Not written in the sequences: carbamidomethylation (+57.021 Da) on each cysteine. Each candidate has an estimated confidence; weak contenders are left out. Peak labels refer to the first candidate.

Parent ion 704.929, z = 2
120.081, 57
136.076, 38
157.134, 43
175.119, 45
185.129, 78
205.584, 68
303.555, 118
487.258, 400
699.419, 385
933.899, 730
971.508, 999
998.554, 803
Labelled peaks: 157.134 = a2+ | 175.119 = y1+ | 185.129 = b2+ | 487.258 = y4+ | 699.419 = y6+ | 998.554 = y9+
Top hit: ALLLEGLLVPQSR (good, 90%)
Mods: none
Monoisotopic mass: 1407.8449 Da
Intensity explained: 47%
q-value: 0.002
Protein match: Protein kinase domain-containing protein (CHLRE_12g535100v5, A0A2K3D542)
Position in protein: 340-352
Neutral mass: 1407.843 Da
Residues whose order the peaks leave open: A1-L2, E5-L7, L8-V9, P10-S12

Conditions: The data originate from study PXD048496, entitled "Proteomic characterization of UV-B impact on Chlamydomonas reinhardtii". Taxon: Chlamydomonas reinhardtii. Sample conditions: material: cells, membrane-enriched pellet; treatment: UV-B; time: 16 h; medium: High Salt Medium. Cleavage enzyme: trypsin. MS/MS acquired on Q Exactive HF.